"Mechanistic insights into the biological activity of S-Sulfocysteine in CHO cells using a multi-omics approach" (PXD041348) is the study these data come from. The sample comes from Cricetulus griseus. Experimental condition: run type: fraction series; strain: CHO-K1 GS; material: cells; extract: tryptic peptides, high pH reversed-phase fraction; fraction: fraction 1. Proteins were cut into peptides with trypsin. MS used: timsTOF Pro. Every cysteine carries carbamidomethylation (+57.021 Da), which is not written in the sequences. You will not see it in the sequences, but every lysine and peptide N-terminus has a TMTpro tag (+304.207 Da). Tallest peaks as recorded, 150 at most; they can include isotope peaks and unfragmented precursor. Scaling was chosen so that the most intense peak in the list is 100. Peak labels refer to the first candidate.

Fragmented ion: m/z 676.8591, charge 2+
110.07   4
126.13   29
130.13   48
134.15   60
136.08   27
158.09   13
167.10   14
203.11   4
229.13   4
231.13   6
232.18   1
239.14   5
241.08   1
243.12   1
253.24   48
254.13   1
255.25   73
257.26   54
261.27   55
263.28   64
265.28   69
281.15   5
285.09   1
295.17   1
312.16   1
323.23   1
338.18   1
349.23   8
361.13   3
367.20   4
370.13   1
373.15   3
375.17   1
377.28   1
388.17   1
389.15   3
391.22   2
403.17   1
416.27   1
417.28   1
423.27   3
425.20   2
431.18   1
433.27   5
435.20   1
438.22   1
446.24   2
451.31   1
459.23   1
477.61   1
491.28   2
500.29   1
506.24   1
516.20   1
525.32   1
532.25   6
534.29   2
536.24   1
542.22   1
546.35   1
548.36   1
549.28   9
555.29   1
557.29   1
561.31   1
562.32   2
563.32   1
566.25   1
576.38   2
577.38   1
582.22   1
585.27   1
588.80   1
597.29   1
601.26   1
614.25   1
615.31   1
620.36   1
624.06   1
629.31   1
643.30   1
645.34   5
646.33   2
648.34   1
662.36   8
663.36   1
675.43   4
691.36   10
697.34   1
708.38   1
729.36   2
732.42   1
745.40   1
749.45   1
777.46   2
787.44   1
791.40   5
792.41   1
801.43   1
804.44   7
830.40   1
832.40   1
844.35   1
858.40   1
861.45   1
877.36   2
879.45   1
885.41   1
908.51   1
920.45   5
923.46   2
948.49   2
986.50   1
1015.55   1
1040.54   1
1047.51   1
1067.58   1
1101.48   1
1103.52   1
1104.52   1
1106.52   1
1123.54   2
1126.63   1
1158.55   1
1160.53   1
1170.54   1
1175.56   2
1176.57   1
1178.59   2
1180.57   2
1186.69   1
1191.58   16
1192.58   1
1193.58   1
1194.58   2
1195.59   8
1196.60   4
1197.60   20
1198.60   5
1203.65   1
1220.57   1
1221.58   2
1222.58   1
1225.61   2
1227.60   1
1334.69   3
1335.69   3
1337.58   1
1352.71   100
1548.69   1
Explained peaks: 338.18 [y2 +YR]; 549.28 [y4 +PN]; 662.36 [y5 +I]; 791.40 [y6 +E]; 920.45 [y7 +E]; 433.27 [b1 +Q]; 562.32 [b2 +E]; 691.36 [b3 +E]; 804.44 [b4 +I]; 1015.55 [b6 +PN]; 158.09 [y1-NH3]; 435.20 [y3-NH3]; 532.25 [y4-NH3]; 1352.71 [p]; 136.08 [imm. Y]; 126.13 [reporter ion]; 130.13 [reporter ion]; 134.15 [reporter ion]; 563.32 [b2 isotope]; 663.36 [y5 isotope]
Sequence: QEEIPNYR
Assignment confidence: 0.85
Competing matches: none of these, 0.15
Theoretical neutral mass: 1351.7057 Da; Precursor mass error: -1.5 ppm; Measured neutral mass: 1351.704 Da